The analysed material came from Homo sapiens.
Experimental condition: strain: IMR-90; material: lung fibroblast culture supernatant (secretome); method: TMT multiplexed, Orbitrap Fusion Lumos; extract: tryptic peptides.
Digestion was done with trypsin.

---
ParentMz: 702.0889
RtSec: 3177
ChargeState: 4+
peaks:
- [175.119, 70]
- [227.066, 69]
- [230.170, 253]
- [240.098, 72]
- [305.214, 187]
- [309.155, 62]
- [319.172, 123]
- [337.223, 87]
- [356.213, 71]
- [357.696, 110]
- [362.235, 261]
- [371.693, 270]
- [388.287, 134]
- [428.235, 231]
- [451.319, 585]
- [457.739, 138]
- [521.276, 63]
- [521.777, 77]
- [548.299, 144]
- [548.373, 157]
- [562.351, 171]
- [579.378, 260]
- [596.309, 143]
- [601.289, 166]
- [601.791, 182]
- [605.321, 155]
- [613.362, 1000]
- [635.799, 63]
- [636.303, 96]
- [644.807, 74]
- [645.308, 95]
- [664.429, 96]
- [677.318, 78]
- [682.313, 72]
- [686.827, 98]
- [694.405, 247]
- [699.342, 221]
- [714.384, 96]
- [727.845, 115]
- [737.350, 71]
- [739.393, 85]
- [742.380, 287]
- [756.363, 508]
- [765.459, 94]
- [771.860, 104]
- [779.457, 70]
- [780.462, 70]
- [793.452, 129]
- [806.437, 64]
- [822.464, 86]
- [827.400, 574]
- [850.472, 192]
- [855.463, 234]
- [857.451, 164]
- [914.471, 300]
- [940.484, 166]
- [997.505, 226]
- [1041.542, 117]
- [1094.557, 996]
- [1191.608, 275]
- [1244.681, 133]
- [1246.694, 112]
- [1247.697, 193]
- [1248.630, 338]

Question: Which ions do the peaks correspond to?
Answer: 451.319 y1 +K(tmtpro); 579.378 y2 +Q; 694.405 y3 +D; 822.464 y4 +Q; 548.299 b2 +(tmtpro)-QD; 605.321 b3 +G; 742.380 b4 +H; 371.693 b4 2+; 855.463 b5 +L; 428.235 b5 2+; 1041.542 b6 +W; 521.276 b6 2+; 601.289 b7 2+ +C(cam); 644.807 b8 2+ +S; 562.351 y2-NH3; 635.799 b8-H2O 2+; 714.384 a4; 305.214 cleaved tag; 521.777 b6 2+ iso1; 601.791 b7 2+ iso1; 636.303 b8-H2O 2+ iso1; 645.308 b8 2+ iso1

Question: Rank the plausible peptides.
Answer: (tmtpro)-QDGHLWC(cam)STTSNYEQDQK(tmtpro) (99%)

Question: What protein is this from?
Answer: Fibronectin (FN1, P02751), residues 380 to 397.